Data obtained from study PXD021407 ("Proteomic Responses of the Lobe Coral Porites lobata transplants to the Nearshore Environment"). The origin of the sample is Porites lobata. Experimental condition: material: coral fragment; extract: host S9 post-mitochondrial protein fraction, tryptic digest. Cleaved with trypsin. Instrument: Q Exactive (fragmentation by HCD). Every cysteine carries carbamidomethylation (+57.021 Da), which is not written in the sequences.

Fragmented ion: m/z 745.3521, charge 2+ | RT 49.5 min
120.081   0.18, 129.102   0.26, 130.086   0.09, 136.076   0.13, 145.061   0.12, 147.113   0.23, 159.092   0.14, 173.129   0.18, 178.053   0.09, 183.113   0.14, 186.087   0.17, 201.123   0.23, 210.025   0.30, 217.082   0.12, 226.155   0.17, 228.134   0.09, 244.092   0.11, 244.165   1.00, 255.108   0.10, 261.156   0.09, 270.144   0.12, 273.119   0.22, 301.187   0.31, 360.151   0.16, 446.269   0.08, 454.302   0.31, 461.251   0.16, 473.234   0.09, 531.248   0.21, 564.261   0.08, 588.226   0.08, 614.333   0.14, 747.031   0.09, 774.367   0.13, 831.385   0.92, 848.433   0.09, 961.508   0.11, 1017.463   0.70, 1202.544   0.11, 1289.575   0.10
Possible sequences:
  LSSGQWGCCPLPK - 99%
Calculated mass: 1488.6854 Da | Precursor mass error: +2.9 ppm | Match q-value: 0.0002 | From protein: Granulins domain-containing protein (PLOB_00044204, A0ABN8PJ17) | Species: Porites lobata | Measured neutral mass: 1488.690 Da | Residues the ladder does not order: L1-S2, G4-Q5, P10-L11
Peak labels:
120.081   0.18 [n/a], 129.102   0.26 [y1-H2O], 130.086   0.09 [y1-NH3], 136.076   0.13 [n/a], 145.061   0.12 [int SG], 147.113   0.23 [y1], 159.092   0.14 [Imm-W], 173.129   0.18 [a2], 178.053   0.09 [n/a], 183.113   0.14 [b2-H2O], 186.087   0.17 [int GQ], 201.123   0.23 [b2], 210.025   0.30 [n/a], 217.082   0.12 [n/a], 226.155   0.17 [y2-H2O], 228.134   0.09 [n/a], 244.092   0.11 [n/a], 244.165   1.00 [y2], 255.108   0.10 [int SGQ-H2O], 261.156   0.09 [n/a], 270.144   0.12 [b3-H2O], 273.119   0.22 [int SGQ], 301.187   0.31 [n/a], 360.151   0.16 [int SSGQ], 446.269   0.08 [n/a], 454.302   0.31 [y4], 461.251   0.16 [n/a], 473.234   0.09 [b5], 531.248   0.21 [n/a], 564.261   0.08 [n/a], 588.226   0.08 [n/a], 614.333   0.14 [y5], 747.031   0.09 [n/a], 774.367   0.13 [y6], 831.385   0.92 [y7], 848.433   0.09 [n/a], 961.508   0.11 [n/a], 1017.463   0.70 [y8], 1202.544   0.11 [y10], 1289.575   0.10 [y11]